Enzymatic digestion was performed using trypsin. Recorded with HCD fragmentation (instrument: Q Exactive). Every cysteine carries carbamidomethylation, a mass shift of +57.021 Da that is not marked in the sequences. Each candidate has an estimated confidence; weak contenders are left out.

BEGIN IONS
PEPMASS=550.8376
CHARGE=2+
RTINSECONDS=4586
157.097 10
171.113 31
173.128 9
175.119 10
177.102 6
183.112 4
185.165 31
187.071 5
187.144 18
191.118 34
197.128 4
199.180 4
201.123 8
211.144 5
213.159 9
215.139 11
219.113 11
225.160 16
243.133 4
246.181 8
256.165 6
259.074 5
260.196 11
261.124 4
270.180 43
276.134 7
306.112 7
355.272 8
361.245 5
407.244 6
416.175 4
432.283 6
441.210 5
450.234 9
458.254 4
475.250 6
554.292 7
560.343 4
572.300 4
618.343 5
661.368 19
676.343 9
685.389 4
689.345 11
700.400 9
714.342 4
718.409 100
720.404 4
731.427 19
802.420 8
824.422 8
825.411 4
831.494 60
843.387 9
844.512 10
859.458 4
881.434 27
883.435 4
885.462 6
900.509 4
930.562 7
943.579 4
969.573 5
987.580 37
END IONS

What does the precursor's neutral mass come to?
It is 1099.661 Da, since (m/z − 1.00728) × 2 gives that value.

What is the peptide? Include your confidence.
IGVIGTQATIK (prob. 0.99)

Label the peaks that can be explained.
y7: 718.409
y8: 831.494
b3: 270.180
y10: 987.580
int(VI-CO): 185.165
b2: 171.113
int(TI-CO): 187.144
y2: 260.196
int(TI): 215.139
int(GV): 157.097
y7-H2O: 700.400
int(VI): 213.159
y9: 930.562
y4: 432.283
y8-H2O^2: 407.244
y3: 361.245
y10-H2O: 969.573
int(TI-H2O): 197.128
y5: 560.343